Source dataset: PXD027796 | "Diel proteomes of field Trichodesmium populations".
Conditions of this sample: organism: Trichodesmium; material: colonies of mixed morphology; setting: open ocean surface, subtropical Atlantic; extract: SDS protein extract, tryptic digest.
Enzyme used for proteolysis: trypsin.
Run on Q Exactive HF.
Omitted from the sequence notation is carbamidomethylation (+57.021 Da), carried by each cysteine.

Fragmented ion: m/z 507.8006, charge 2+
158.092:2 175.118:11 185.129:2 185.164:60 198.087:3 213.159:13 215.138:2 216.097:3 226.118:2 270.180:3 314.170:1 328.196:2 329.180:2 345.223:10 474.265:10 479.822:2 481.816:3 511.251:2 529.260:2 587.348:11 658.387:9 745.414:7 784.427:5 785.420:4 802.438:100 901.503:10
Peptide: LVGSALEAVR
ID confidence: firm
Chemical formula: C44H79N13O14 | Theoretical neutral mass: 1013.5869 Da | Precursor mass error: -0.3 ppm | Bonds covered: 8 of 9 | Stretches of unproven order: A8-V9
Peak labels:
- y8, 802.438
- a2, 185.164
- b2, 213.159
- y5, 587.348
- y1, 175.118
- y4, 474.265
- y9, 901.503
- y3, 345.223
- y6, 658.387
- y7, 745.414
- y8-H2O, 784.427
- GSA-H2O internal, 198.087
- GSA internal, 216.097
- b3, 270.180
- AL internal, 185.129
- GSAL internal, 329.180
- y1-NH3, 158.092
- y3-NH3, 328.196
- ALE internal, 314.170